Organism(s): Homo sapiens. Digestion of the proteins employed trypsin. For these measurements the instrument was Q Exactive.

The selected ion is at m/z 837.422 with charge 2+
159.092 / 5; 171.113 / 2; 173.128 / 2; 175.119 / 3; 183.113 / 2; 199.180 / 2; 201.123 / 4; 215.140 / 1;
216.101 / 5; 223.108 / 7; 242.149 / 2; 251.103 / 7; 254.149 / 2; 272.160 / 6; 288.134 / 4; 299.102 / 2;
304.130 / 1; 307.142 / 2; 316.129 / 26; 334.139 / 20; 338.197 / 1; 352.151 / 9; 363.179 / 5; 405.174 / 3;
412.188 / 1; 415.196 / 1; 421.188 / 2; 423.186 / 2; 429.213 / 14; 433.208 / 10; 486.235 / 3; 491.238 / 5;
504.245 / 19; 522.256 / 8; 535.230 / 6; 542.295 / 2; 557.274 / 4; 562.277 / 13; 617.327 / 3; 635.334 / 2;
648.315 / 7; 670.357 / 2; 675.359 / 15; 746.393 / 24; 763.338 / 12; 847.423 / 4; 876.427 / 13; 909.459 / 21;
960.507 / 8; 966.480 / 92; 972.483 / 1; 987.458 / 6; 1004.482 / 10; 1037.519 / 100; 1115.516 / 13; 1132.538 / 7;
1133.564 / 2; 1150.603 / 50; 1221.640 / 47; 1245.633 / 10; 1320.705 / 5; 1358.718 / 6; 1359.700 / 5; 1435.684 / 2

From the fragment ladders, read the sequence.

Neutral precursor mass: 1672.829 Da, from m/z 837.422 at charge 2+.

Reading the y ions from the C-terminus, with water plus a proton (19.018) as the start:
y2 307.142: +288.124 = a gap that could be C(+57.02) + K
y3 421.188: +114.046 = N
y4 535.230: +114.042 = N
y5 648.315: +113.085 = L/I
y6 763.338: +115.023 = D
y7 876.427: +113.089 = L/I
y8 1004.482: +128.055 = Q
y9 1132.538: +128.056 = Q
y10 1245.633: +113.095 = L/I
y11 1358.718: +113.085 = L/I
How far from the last y ion to MH+? 315.12 = a gap that could be E + W

Beginning at a proton (1.007), read the b ions from the N-terminus:
b2 316.129: +315.122 = a gap that could be E + W
b3 429.213: +113.084 = L/I
b4 542.295: +113.082 = L/I
b5 670.357: +128.062 = Q

These steps get as far as [gap 315.122]LLQQLDLNN[gap 288.124], leaving the gaps open. Any L could be I.

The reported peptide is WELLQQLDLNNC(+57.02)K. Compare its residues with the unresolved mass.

Gap 315.122 -> WE (315.122)
Gap 288.124 -> C(+57.02)K (288.126)
Total: 1672.824 Da calculated, 1672.829 Da from the precursor.

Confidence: 99%
Assigned peaks:
W immonium: 159.092
a2: 288.134
y2: 307.142
b2: 316.129
y3: 421.188
b3: 429.213
y4: 535.230
b4: 542.295
y5: 648.315
b5: 670.357
y6: 763.338
y7: 876.427
y8-NH3: 987.458
y8: 1004.482
y9-NH3: 1115.516
y9: 1132.538
y10: 1245.633
y11: 1358.718